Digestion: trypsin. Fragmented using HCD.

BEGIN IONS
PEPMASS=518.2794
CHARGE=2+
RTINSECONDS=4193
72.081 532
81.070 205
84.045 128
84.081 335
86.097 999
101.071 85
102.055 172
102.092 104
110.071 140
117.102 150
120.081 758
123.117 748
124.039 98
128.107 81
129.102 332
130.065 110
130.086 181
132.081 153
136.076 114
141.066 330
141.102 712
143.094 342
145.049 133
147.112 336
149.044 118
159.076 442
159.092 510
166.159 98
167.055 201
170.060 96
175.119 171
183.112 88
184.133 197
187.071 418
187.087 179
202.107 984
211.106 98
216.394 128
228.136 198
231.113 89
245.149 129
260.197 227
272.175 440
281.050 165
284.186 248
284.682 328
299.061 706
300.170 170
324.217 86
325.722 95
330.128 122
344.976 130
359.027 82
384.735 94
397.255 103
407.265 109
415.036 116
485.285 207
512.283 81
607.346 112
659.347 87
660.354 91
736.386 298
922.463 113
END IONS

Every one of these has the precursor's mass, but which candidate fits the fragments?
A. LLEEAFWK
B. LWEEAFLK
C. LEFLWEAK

Pick B, LWEEAFLK. Looking at matched b and y ions, we get 2 for A, 7 for B and 2 for C.

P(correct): 99%
Assignments: y1 = 147.112 | y2 = 260.197 | y3 = 407.265 | y5 = 607.346 | y6 = 736.386 | y7 = 922.463 | b2 = 300.170 | y1-H2O = 129.102 | y1-NH3 = 130.086 | a2 = 272.175 | internal EEA = 330.128 | Imm-E-H2O = 84.045 | Imm-K-NH3 = 84.081 | Imm-L/I = 86.097 | Imm-E = 102.055 | Imm-F = 120.081 | Imm-W = 159.092